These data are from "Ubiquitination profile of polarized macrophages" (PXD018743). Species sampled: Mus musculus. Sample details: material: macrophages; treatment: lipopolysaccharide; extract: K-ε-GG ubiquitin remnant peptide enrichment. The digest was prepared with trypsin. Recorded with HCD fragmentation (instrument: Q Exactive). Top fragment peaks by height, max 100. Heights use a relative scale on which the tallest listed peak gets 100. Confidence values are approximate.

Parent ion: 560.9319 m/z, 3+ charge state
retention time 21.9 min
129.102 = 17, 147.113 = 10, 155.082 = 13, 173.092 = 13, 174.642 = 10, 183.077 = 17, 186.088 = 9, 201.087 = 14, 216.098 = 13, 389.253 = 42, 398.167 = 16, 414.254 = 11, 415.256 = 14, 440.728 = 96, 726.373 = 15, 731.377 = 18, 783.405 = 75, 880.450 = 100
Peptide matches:
- EASQEANAPGSSYK[+114.0429]K - highly likely
Theoretical neutral mass: 1679.7751 Da
Mass error: -0.7 ppm
Taxon: Mus musculus
Measured neutral mass: 1679.774 Da
Assigned peaks: 129.102 (y1-H2O); 147.113 (y1); 155.082 (int PG); 173.092 (a2); 183.077 (b2-H2O); 186.088 (int AN); 201.087 (b2); 216.098 (int SQ); 389.253 (y2); 398.167 (b4-H2O); 440.728 (y7++); 726.373 (y5); 783.405 (y6); 880.450 (y7)